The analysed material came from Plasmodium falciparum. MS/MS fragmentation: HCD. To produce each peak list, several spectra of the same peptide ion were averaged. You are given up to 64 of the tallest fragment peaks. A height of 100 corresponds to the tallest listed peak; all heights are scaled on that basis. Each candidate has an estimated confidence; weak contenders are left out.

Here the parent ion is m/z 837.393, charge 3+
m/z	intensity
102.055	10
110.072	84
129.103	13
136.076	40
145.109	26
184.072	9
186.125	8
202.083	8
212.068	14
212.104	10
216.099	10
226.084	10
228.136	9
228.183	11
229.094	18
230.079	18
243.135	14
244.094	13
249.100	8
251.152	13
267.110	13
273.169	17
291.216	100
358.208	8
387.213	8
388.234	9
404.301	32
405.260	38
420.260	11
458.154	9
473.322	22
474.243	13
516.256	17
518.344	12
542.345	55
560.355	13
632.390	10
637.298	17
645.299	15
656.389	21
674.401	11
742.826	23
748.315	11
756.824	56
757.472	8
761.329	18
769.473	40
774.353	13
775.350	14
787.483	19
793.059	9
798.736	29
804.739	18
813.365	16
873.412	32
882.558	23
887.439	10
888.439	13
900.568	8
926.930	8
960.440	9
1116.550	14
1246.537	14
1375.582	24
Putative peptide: (itraq4)-QNEEDISGNDEHLLNSS(ph)IK(itraq4)
Assignment confidence: fairly confident, 85%
Competing matches: (itraq4)-QNEEDISGNDEHLLNS(ph)SIK(itraq4), doubtful, 10%
Formula: C95[13C]6H165N28[15N]2O42P
Intensity explained: 56%
Order taken from the database: D5-I6, G8-D10, L14-N15, S16-S17
Fragment annotation for the first candidate: 291.216: y1, 110.072: immonium H, 756.824: b12^2+, 404.301: y2, 873.412: b6, 145.109: intact tag, 1375.582: b11, 473.322: y3-H3PO4, 787.483: y6-H3PO4, 804.739: parent-H3PO4^3+, 230.079: internal ND, 516.256: b3, 273.169: b1, 813.365: b13^2+, 645.299: b4, 1246.537: b10, 267.110: internal EH, 244.094: internal NE, 251.152: internal HL, 560.355: y4-H3PO4, 674.401: y5-H3PO4, 748.315: b12-NH3^2+, 216.099: internal NE-CO, 226.084: internal NE-H2O, 102.055: immonium E, 960.440: b7, 184.072: internal NS-H2O, 228.136: internal LN, 926.930: b15^2+, 249.100: internal EH-H2O, 202.083: internal NS, 387.213: b2, 900.568: y7-H3PO4